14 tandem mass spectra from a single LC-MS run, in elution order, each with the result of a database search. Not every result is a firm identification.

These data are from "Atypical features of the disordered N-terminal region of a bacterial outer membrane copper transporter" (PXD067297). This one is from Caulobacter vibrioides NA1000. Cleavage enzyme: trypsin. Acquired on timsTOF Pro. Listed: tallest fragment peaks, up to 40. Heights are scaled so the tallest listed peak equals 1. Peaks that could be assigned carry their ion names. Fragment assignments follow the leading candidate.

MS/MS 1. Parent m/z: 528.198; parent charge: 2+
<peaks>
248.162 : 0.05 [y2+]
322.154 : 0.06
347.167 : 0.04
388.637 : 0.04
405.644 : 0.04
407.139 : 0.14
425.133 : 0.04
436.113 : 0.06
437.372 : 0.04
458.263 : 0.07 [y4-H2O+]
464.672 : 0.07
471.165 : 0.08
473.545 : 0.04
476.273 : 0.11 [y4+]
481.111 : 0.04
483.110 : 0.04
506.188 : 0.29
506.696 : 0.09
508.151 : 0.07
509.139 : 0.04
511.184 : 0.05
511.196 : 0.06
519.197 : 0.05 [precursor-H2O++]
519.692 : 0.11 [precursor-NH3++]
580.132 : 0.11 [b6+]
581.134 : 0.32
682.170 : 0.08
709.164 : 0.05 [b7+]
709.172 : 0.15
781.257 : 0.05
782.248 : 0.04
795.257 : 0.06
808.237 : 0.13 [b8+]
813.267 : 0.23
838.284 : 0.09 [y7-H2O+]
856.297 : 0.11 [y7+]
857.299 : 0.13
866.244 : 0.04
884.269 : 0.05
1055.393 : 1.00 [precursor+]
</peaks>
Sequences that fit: {"AGAPDDEVTK and an iron(III) ion in place of three protons (+52.911 Da), position not fixed by the fragments": "tentative, 40%", "something unlisted": "tentative, 60%"}
Measured neutral mass: 1054.381 Da

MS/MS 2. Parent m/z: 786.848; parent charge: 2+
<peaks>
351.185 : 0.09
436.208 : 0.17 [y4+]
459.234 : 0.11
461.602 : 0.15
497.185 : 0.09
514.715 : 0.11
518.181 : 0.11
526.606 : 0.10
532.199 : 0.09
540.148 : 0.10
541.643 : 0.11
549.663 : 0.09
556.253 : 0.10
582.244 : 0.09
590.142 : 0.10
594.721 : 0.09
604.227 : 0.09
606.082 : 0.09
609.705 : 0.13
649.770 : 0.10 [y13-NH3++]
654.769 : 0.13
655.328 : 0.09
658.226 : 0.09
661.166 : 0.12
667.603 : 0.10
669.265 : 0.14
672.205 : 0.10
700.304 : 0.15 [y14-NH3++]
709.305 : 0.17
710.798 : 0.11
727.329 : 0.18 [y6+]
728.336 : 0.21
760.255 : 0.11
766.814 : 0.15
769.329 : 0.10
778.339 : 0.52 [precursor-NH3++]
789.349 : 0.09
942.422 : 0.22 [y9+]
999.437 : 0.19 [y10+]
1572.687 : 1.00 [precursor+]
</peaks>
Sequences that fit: {"GVTNSDGGSATW[Trp->Kynurenin]SSSR": "tentative, 40%", "something unlisted": "tentative, 60%"}
Measured neutral mass: 1571.681 Da

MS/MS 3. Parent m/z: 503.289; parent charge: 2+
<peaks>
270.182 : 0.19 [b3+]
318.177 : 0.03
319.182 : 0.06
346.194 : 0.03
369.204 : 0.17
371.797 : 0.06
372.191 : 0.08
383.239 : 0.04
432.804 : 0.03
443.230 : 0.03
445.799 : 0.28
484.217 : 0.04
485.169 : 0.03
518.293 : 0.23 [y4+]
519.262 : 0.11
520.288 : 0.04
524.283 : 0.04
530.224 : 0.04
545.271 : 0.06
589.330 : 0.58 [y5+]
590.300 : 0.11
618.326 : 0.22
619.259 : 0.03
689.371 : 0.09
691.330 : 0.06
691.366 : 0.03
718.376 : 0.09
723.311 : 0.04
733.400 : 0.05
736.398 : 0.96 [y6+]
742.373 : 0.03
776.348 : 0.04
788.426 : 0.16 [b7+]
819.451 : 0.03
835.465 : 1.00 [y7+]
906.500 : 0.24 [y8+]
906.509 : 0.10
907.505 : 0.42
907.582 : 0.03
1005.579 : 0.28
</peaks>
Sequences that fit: {"VAVFAK[Carbamidomethyl]DAK": "leaning, 70%", "VAVFAKD[Carbamidomethyl]AK": "doubtful, 5%", "something unlisted": "doubtful, 25%"}
The fragments leave the site open.
Measured neutral mass: 1004.563 Da

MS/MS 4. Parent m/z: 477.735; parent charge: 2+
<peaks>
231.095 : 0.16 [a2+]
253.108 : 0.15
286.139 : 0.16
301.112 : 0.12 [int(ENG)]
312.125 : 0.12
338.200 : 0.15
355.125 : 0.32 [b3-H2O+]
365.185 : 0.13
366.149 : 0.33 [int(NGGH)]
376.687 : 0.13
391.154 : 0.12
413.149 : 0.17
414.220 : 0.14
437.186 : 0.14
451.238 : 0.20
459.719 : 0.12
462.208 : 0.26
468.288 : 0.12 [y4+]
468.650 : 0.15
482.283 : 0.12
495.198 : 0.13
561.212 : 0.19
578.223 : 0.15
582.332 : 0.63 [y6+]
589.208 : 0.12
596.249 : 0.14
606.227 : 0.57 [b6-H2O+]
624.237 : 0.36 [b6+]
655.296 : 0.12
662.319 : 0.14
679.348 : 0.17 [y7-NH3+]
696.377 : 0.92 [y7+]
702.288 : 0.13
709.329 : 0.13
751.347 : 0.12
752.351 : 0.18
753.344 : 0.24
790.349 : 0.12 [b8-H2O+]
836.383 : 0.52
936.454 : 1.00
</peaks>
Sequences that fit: {"EENGGHIAK": "confident, 99%"}
Monoisotopic mass: 953.4567 Da | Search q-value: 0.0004 | From protein: Small ribosomal subunit protein bS6 (rpsF, B8GVN6) | Residues: 31-39 | Species: Caulobacter vibrioides | Measured neutral mass: 953.455 Da | Order taken from the database: I7-K9

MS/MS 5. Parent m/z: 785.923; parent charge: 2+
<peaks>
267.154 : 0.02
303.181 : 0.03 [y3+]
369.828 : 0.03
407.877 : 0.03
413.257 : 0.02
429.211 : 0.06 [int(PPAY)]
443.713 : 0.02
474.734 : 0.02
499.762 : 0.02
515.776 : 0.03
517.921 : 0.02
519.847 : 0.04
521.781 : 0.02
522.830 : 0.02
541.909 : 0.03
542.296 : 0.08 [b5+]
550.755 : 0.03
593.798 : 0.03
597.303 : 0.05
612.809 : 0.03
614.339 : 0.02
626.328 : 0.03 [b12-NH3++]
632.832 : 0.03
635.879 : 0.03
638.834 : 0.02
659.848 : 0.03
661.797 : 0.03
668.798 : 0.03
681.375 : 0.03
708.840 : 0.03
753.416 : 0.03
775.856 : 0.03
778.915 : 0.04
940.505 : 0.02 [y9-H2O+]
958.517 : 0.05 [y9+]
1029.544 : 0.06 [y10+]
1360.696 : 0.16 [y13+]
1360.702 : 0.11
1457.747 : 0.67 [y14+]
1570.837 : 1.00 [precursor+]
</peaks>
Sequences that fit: {"LPPAYAGDQVAK[Carbamidomethyl]GAR": "doubtful, 30%", "something unlisted": "leaning, 70%"}
Measured neutral mass: 1569.831 Da

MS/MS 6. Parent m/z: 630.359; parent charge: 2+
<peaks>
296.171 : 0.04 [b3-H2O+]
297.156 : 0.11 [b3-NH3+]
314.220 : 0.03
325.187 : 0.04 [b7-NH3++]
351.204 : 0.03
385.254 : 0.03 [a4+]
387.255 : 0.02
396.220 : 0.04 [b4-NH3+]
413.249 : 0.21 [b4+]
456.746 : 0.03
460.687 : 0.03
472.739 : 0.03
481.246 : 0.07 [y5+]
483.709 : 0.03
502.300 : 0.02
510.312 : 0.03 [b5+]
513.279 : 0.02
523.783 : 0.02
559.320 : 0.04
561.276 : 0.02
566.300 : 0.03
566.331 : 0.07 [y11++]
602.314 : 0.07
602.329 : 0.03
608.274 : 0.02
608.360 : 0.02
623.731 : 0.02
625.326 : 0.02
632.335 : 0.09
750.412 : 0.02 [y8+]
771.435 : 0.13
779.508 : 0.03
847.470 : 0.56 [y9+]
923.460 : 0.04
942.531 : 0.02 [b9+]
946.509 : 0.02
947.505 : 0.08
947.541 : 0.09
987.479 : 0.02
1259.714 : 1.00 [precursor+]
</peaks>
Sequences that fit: {"AGK[Carbamidomethyl]VPGVLYGGGK": "doubtful, 35%", "something unlisted": "leaning, 65%"}
Measured neutral mass: 1258.703 Da

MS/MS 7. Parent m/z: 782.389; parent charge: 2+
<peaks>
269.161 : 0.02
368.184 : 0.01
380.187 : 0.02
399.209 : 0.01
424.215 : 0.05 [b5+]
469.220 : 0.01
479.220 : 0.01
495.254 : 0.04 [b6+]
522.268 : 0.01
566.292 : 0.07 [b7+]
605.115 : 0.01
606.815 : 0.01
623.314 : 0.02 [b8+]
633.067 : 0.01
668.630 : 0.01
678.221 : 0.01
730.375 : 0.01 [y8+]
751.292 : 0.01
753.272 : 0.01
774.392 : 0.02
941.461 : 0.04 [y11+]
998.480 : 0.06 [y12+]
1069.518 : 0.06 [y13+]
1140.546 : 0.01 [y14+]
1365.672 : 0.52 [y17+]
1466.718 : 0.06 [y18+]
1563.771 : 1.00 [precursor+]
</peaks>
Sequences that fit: {"PTPGAAAGPGGPGGMGVGR": "fairly confident, 90%"}
Monoisotopic mass: 1562.7624 Da | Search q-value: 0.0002 | From protein: TonB-dependent outer membrane receptor (CCNA_02106, A0A0H3C874) | Residues: 700-718 | Species: Caulobacter vibrioides | Measured neutral mass: 1562.763 Da | Order taken from the database: P3-A5, P9-G11, P12-R19

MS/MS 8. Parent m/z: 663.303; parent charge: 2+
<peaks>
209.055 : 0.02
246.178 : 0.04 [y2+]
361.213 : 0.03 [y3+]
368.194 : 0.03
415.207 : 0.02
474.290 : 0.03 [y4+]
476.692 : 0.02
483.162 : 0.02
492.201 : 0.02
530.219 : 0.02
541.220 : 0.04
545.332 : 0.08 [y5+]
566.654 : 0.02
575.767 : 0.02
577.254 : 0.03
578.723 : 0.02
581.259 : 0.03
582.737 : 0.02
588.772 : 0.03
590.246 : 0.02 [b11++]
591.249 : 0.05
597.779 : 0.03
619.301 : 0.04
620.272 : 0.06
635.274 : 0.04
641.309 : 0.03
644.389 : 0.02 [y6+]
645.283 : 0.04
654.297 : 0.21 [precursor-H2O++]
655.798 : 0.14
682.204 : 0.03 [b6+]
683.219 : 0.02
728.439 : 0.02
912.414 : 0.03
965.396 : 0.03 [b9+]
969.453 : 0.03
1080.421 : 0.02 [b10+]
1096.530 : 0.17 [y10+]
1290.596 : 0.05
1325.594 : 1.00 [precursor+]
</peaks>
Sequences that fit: {"NDKGDVVALDVK with an iron(III) ion in place of three protons (+52.911 Da) (unlocalised)": "fairly confident, 90%"}
From protein: Co-chaperonin GroES (groES, B8H164) | Residues: 49-60 | Species: Caulobacter vibrioides | Measured neutral mass: 1324.591 Da

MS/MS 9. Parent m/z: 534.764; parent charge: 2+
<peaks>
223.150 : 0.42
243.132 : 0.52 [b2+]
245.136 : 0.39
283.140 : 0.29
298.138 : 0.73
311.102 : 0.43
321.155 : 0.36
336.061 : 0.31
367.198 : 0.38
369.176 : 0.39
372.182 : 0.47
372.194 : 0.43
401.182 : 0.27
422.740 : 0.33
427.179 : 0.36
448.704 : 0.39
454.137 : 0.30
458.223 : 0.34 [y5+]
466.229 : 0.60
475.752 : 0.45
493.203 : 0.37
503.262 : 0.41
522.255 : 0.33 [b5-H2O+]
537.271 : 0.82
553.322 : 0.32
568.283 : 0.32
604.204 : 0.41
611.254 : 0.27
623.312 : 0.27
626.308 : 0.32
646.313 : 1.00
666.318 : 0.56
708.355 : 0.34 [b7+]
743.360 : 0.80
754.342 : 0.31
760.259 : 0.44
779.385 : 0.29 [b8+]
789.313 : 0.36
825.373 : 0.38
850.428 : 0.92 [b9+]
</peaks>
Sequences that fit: {"ELAPEAPAAEA": "confident, 99%"}
Monoisotopic mass: 1067.5135 Da | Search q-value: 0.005 | From protein: Small ribosomal subunit protein uS2 (rpsB, B8GWS3) | Residues: 251-261 | Species: Caulobacter vibrioides | Measured neutral mass: 1067.513 Da | Order taken from the database: E1-L2, A3-A6, E10-A11

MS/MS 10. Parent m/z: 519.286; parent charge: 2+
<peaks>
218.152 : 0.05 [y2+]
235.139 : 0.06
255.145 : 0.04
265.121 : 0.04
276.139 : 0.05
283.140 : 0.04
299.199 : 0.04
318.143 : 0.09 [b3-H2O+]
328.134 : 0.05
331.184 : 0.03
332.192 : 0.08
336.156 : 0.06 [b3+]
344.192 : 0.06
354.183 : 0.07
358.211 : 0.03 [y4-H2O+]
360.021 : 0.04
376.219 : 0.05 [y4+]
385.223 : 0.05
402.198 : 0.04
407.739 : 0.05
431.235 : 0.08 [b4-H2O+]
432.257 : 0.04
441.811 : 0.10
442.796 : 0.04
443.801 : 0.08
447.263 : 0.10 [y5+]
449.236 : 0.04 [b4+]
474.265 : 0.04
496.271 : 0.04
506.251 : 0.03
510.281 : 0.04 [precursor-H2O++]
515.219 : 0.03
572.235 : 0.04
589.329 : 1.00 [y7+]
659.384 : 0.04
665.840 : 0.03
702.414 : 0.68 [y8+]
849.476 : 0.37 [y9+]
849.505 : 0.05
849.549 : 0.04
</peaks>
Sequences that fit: {"STFLAAASAAK": "confident, 99%"}
Monoisotopic mass: 1036.5553 Da | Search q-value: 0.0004 | From protein: GTPase Obg/CgtA (cgtA, B8GYI7) | Residues: 173-183 | Species: Caulobacter vibrioides | Measured neutral mass: 1036.557 Da | Order taken from the database: S1-T2, S8-A9, A10-K11

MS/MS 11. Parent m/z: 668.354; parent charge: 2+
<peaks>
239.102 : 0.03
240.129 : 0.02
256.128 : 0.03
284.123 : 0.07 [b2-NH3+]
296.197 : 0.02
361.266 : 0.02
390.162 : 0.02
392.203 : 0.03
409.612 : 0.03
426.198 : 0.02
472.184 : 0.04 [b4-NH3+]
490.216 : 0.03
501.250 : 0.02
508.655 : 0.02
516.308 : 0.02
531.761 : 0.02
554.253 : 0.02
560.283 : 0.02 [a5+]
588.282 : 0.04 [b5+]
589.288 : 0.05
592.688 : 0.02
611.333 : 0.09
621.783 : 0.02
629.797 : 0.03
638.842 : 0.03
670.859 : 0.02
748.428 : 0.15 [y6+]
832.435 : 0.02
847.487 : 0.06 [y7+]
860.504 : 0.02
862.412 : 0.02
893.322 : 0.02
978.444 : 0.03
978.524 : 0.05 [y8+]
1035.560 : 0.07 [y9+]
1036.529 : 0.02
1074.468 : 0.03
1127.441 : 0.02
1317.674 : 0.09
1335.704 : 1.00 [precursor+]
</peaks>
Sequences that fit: {"DK[Carbamidomethyl]GMVPYEIVK": "doubtful, 35%", "something unlisted": "leaning, 65%"}
Measured neutral mass: 1334.693 Da

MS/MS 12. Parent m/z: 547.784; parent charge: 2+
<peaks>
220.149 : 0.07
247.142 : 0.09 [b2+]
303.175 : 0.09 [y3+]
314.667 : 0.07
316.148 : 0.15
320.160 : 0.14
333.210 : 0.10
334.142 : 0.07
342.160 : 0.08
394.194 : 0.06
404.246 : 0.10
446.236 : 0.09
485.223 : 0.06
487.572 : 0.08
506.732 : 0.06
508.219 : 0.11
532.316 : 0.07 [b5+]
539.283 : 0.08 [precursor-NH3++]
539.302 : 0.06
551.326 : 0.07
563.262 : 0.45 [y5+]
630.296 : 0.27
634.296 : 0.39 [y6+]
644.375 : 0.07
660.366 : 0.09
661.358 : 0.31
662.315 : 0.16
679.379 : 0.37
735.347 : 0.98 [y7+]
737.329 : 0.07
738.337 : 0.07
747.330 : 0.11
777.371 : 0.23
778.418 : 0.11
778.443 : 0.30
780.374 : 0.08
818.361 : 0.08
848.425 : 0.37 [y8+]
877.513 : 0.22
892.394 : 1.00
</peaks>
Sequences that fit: {"VFLTAMEAGR": "confident, 99%"}
Monoisotopic mass: 1093.5590 Da | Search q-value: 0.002 | From protein: Multimodular transpeptidase-transglycosylase PbpX (pbpX, A0A0H3C6C5) | Residues: 372-381 | Species: Caulobacter vibrioides | Measured neutral mass: 1093.553 Da | Order taken from the database: V1-F2, M6-E7, A8-R10

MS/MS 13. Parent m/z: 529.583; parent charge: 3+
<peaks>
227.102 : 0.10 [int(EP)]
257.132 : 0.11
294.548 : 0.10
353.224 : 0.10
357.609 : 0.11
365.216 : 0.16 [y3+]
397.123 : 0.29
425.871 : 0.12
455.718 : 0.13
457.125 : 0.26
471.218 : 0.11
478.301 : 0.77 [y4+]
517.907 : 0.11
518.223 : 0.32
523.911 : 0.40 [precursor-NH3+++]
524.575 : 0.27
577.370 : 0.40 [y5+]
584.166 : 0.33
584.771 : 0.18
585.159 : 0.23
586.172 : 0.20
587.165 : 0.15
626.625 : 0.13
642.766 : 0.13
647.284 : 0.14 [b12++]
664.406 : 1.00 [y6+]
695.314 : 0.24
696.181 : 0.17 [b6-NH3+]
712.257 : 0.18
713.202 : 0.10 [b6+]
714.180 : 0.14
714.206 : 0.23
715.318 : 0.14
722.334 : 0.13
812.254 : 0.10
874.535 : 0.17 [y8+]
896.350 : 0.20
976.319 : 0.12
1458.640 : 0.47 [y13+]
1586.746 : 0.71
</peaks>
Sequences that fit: {"KASDEEPLSVLAFK, carrying an iron(III) ion in place of three protons (+52.911 Da) at an undetermined site": "fairly confident, 90%"}
From protein: Elongation factor G (fusA, B8H414) | Residues: 302-315 | Species: Caulobacter vibrioides | Measured neutral mass: 1585.727 Da

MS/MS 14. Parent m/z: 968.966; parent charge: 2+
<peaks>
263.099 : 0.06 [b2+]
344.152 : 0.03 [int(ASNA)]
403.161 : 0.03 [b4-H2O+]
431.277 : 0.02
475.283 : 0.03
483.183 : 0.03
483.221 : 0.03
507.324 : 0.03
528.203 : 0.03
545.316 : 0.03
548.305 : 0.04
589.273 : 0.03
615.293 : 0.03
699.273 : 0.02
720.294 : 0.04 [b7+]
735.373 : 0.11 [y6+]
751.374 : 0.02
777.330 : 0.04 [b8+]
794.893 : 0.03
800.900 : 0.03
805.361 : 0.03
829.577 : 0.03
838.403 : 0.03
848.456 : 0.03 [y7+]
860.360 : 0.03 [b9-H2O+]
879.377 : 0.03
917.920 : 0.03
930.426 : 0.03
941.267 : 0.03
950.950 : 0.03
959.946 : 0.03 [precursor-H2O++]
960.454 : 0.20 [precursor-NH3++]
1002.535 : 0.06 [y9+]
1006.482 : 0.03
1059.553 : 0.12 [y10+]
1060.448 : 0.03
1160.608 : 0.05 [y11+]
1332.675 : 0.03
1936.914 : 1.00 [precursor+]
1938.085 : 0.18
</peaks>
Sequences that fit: {"FDASNANGTGPGLW[Trp->Kynurenin]DVVGR": "doubtful, 35%", "something unlisted": "leaning, 65%"}
Measured neutral mass: 1935.917 Da